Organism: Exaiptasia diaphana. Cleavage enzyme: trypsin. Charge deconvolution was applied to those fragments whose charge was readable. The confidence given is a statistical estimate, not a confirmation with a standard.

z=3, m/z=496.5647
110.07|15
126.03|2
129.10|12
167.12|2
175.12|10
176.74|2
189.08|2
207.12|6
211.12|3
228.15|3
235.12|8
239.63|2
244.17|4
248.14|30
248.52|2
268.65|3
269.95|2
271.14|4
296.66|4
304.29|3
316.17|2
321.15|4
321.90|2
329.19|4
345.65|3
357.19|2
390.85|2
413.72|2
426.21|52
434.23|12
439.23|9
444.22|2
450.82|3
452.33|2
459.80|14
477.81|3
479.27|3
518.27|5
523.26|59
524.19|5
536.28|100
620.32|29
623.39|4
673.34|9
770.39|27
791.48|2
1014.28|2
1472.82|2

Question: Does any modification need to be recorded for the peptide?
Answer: Yes. Reportable: phosphorylation on S4.

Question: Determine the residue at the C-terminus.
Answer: Arginine (R)

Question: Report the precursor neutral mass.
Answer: 1486.672 Da, from (m/z − 1.00728) × 3.

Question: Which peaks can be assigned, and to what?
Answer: 110.07 Imm-H; 175.12 y1; 207.12 internal PH-CO; 211.12 b2-NH3; 228.15 b2; 235.12 internal PH; 268.65 y4++; 321.15 y2-NH3; 329.19 a3; 357.19 b3; 426.21 b4-H3PO4; 434.23 y7++; 439.23 y3; 518.27 y4-H2O; 523.26 b5-H3PO4; 524.19 b4; 536.28 y4; 620.32 b6-H3PO4; 673.34 y5; 770.39 y6

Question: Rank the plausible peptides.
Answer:
* ARES[+79.9663]PPPHPTYR	near certain

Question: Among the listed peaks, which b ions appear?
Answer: b2, b3 and b4.